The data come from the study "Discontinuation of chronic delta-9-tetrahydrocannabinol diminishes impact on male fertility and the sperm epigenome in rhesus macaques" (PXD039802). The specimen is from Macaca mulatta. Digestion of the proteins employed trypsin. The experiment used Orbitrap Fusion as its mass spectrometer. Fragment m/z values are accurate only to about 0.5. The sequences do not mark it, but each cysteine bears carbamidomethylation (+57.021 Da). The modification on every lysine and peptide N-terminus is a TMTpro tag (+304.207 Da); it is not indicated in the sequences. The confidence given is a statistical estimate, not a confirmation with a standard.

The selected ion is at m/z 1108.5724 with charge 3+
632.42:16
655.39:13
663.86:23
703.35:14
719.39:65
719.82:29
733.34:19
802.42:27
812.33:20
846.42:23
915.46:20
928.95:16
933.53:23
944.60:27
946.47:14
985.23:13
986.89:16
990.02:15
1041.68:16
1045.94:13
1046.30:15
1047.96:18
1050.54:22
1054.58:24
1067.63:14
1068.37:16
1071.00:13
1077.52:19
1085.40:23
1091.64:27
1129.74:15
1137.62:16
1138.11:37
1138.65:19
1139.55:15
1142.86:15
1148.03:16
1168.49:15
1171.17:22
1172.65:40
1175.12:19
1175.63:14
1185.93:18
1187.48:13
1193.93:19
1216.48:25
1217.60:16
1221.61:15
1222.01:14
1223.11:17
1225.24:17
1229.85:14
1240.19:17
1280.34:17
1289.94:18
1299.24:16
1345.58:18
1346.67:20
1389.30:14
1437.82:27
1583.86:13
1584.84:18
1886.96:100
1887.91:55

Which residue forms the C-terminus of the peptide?
Arginine [R].

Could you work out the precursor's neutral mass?
3322.695 Da, i.e. (m/z − 1.00728) × 3.

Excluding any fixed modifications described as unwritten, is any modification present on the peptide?
No modification to report.

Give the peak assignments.
b3 632.42, b9++ 655.39, b4 703.35, b10++ 719.39, b5 802.42, y7 812.33, b6 915.46, b14++ 933.53, b15++ 990.02, y9 1046.30, b16++ 1054.58, y10-H2O 1085.40, b8 1172.65, b19++ 1175.12, y11 1216.48, y11 13C 1217.60, y12 1345.58, y24++ 1346.67, b10 1437.82, y17 1886.96, y17 13C 1887.91

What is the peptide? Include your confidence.
IVDAVIQEHQPSMLLELGAYCGYSAVR 0.99

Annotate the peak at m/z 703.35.
m/z 703.35, ion b4, the first 4 residues (IVDA), charge 1+.

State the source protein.
catechol O-methyltransferase (COMT, A0A5F7ZLM3), residues 204 to 230 (shared; other genes: 1).

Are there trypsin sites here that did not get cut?
Missed cleavages: none.

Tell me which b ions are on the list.
b3, b4, b5, b6, b8, b9, b10, b14, b15, b16 and b19.